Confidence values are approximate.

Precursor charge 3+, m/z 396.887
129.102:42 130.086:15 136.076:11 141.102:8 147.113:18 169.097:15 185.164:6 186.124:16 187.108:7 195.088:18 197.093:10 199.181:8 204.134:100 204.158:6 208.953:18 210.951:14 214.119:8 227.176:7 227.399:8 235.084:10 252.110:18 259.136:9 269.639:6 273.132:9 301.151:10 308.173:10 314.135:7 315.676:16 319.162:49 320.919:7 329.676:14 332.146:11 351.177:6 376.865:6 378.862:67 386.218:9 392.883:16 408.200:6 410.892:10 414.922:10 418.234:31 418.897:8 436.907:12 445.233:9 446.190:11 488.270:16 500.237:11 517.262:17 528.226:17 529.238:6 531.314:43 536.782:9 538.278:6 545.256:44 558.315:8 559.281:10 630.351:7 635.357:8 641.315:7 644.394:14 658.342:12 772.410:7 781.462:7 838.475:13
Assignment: VNHGHILVDGK (confident)
Mods: none | Formula: C52H85N17O15 | Theoretical neutral mass: 1187.6411 Da | Explained intensity: 66% | Bonds covered: 9 of 10 | Protein match: Small ribosomal subunit protein uS4 (rpsD, Q04MZ3) | Residues whose order the peaks leave open: V1-N2
Peak labels: 129.10 [y1-H2O+], 130.09 [y1-NH3+], 147.11 [y1+], 186.12 [a2+], 187.11 [y2-NH3+], 195.09 [int HG], 197.09 [b2-NH3+], 199.18 [int IL-CO], 204.13 [y2+], 214.12 [b2+], 227.18 [int IL], 252.11 [int NH], 273.13 [b5++], 301.15 [y3-H2O+], 308.17 [int GHI], 319.16 [y3+], 329.68 [b6++], 332.15 [int HGH], 351.18 [b3+], 386.22 [b7++], 408.20 [b4+], 418.23 [y4+], 445.23 [int HGHI], 446.19 [int NHGH], 488.27 [y9++], 517.26 [a5+], 528.23 [b5-NH3+], 531.31 [y5+], 536.78 [y10-NH3++], 545.26 [b5+], 630.35 [a6+], 641.32 [b6-NH3+], 644.39 [y6+], 658.34 [b6+], 781.46 [y7+], 838.48 [y8+]

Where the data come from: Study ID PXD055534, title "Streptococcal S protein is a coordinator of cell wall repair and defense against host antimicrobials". The biological material was derived from Streptococcus pneumoniae D39. Cells grown in C+Y to OD600 0.2, detergent lysis and sonication, GFP-Trap pull-down; on-bead miST digestion (deoxycholate, chloroacetamide, Trypsin/LysC), SCX desalting; LC-MS/MS on Orbitrap Exploris 480. The digesting enzyme was trypsin. Instrument of acquisition: Orbitrap Exploris 480.